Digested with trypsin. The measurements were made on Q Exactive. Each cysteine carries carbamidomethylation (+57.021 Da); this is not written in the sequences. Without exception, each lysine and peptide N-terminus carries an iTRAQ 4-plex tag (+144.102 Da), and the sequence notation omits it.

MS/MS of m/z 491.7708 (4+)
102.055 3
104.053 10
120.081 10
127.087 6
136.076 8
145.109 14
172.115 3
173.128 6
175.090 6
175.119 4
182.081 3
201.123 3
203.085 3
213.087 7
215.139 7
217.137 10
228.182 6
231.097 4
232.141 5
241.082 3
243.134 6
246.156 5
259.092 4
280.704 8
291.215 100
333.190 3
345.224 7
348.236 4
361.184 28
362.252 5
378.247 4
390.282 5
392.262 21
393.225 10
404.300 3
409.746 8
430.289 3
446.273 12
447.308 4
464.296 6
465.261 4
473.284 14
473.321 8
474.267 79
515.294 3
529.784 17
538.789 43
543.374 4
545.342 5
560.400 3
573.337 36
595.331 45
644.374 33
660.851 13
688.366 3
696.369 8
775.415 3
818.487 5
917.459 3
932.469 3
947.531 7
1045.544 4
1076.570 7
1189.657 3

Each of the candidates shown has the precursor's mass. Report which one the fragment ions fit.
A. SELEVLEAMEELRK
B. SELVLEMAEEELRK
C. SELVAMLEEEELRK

C
Matched b and y ion counts: 10 for A, 13 for B and 19 for C.

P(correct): 99%
Peak annotations: {"imm. E": 102.055, "imm. M": 104.053, "cleaved tag": 145.109, "internal AM-CO": 175.090, "internal AM": 203.085, "internal EL-CO": 215.139, "internal EE-CO": 231.097, "b(1)": 232.141, "internal EE-H2O": 241.082, "internal EL": 243.134, "internal EE": 259.092, "y(3)^2": 280.704, "y(1)": 291.215, "a(2)": 333.190, "y(4)^2": 345.224, "b(2)": 361.184, "y(5)^2": 409.746, "y(2)-NH3": 430.289, "a(3)": 446.273, "y(6)-H2O^2": 465.261, "b(3)": 474.267, "y(7)-H2O^2": 529.784, "y(7)^2": 538.789, "y(3)-NH3": 543.374, "a(4)": 545.342, "y(3)": 560.400, "b(4)": 573.337, "y(8)^2": 595.331, "b(5)": 644.374, "y(9)^2": 660.851, "y(10)^2": 696.369, "b(6)": 775.415, "y(5)": 818.487, "y(6)": 947.531, "y(7)": 1076.570, "y(8)": 1189.657}